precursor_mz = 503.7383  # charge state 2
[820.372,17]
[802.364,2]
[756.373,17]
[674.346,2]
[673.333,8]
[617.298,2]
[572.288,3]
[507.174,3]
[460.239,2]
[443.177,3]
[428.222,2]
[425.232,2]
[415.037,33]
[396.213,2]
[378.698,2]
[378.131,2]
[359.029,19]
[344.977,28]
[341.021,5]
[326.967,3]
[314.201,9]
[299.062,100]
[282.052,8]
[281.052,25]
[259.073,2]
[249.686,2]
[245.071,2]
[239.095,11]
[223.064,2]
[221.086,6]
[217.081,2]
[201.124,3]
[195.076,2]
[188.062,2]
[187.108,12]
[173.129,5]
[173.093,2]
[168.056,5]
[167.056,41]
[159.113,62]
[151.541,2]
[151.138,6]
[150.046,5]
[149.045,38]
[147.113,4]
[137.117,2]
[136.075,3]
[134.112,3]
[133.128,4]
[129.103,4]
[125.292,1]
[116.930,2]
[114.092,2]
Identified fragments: y1-H2O (133.128) | y1-NH3 (134.112) | Y immonium (136.075) | y1 (151.138) | a2 (159.113) | b2 (187.108) | y2 (314.201) | int(M(+15.99)TE) (378.131) | y3-H2O (425.232) | int(M(+15.99)TEE) (507.174) | y4 (572.288) | y5 (673.333) | y6-CH4SO (756.373) | y6-H2O (802.364) | y6 (820.372)
Peptide: SVM(+15.99)TEEYK(+4.03)
Probability: 85%
Runners-up: anything else - 15%
PTMs: oxidation on M3 and a SILAC label on K8 | Elemental formula: C42H63[2H]4N9O17S | Share of listed intensity explained: 29% | Cleavages seen: 5 of 7 | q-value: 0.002 | Protein: Far upstream element-binding protein 1 (FUBP1, Q96AE4) | Position in protein: 99-106 | Organism: Homo sapiens | Precursor neutral mass: 1005.462 Da | Stretches of unproven order: S1-V2

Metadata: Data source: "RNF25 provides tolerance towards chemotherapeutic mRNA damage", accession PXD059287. The sample analysed here came from Homo sapiens. The sample: strain: HAP1; material: cells; dose: 5 µM; time: 4 hours; extract: diGly (ubiquitin remnant) peptide enrichment. The sample was digested using trypsin. The fragmentation method was HCD, and the measurements were made on Q Exactive Plus.